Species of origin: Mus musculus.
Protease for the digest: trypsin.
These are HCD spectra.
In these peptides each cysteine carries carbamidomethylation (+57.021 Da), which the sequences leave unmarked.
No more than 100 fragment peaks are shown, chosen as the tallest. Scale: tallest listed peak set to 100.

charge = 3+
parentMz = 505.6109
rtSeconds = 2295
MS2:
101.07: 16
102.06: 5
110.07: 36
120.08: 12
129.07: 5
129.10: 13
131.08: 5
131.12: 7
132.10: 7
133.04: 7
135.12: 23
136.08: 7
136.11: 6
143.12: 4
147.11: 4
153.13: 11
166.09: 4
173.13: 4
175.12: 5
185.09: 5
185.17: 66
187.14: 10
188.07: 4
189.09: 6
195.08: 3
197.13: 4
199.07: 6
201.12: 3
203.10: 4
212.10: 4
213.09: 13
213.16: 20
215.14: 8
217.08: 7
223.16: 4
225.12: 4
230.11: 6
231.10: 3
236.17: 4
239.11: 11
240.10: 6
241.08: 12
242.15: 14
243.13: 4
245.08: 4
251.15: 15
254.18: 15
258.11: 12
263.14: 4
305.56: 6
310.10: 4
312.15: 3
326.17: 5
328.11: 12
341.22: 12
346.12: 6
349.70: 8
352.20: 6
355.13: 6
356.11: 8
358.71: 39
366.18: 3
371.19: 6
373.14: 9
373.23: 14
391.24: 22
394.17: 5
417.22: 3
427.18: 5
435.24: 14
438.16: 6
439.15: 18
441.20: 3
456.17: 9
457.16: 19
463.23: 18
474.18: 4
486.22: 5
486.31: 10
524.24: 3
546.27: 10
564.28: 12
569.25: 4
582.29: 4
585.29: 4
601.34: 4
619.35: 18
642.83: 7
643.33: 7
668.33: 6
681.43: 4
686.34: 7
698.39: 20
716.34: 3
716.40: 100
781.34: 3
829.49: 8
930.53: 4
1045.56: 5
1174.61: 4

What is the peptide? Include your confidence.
{"VLQEDTLPDLHTK[Label:13C(6)]": "99%"}

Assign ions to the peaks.
- Q immonium, 101.07
- E immonium, 102.06
- H immonium, 110.07
- y1-18, 135.12
- y1-17, 136.11
- y1, 153.13
- PD-28 internal, 185.09
- a2, 185.17
- TL-28 internal, 187.14
- DT-28 internal, 189.09
- TL-18 internal, 197.13
- DT-18 internal, 199.07
- PD internal, 213.09
- b2, 213.16
- TL internal, 215.14
- DT internal, 217.08
- LH-28 internal, 223.16
- QE-28 internal, 230.11
- y2-18, 236.17
- HT internal, 239.11
- QE-18 internal, 240.10
- LQ internal, 242.15
- ED internal, 245.08
- LH internal, 251.15
- y2, 254.18
- QE internal, 258.11
- LPD internal, 326.17
- EDT-18 internal, 328.11
- b3, 341.22
- EDT internal, 346.12
- y6-18^2, 349.70
- LHT internal, 352.20
- QED-18 internal, 355.13
- y6^2, 358.71
- DLH internal, 366.18
- LQE internal, 371.19
- QED internal, 373.14
- y3-18, 373.23
- y3, 391.24
- PDLH internal, 463.23
- QEDT internal, 474.18
- LQED internal, 486.22
- y4-18, 486.31
- PDLHT internal, 564.28
- b5, 585.29
- y5-18, 601.34
- y5, 619.35
- y11-18^2, 642.83
- y11-18^2 isotope, 643.33
- b6-18, 668.33
- b6, 686.34
- y6-18, 698.39
- y6, 716.40
- y7, 829.49
- y8, 930.53
- y9, 1045.56
- y10, 1174.61